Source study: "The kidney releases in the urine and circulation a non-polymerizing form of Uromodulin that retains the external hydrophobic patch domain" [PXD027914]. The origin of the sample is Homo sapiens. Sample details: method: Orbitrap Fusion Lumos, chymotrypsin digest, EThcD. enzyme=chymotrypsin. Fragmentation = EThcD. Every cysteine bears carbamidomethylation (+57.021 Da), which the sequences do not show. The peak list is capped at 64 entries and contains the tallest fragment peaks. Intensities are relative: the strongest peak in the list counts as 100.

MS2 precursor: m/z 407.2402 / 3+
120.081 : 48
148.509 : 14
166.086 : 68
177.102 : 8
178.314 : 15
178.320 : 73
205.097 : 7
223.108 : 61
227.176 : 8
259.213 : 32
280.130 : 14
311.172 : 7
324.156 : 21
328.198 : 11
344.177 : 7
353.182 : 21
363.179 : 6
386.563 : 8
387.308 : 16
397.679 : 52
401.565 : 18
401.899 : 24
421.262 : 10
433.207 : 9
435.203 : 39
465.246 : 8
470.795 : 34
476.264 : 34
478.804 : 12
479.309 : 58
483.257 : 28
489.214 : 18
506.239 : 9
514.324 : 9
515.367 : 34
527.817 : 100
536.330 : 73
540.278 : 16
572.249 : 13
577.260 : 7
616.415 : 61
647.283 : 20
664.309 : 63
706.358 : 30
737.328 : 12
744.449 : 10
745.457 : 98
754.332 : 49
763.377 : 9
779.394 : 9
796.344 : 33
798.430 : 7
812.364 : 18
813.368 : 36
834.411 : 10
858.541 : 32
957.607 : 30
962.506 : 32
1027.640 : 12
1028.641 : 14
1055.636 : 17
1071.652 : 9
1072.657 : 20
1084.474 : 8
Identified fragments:
166.09 → y1
280.13 → y2
779.39 → y7
363.18 → z3
476.26 → z4
706.36 → z6
763.38 → z7
834.41 → z8
962.51 → z9
421.26 → b8(2+)
470.80 → b9(2+)
527.82 → b10(2+)
259.21 → c2
387.31 → c3
515.37 → c5
616.42 → c6
745.46 → c7
858.54 → c8
957.61 → c9
479.31 → c9(2+)
1071.65 → c10
536.33 → c10(2+)
744.45 → c7-H
401.57 → precursor-NH3(3+)
120.08 → immonium F
401.90 → precursor-NH3(3+) iso1
Candidate: IKKAGTELVNF - 99%
Elemental formula: C56H94N14O16
Monoisotopic mass: 1218.6972 Da
Mass error: +1.3 ppm
Intensity explained: 53%
Backbone bonds with an ion: 9 of 10
Protein: Apolipoprotein A-II (APOA2, P02652)
Organism: Homo sapiens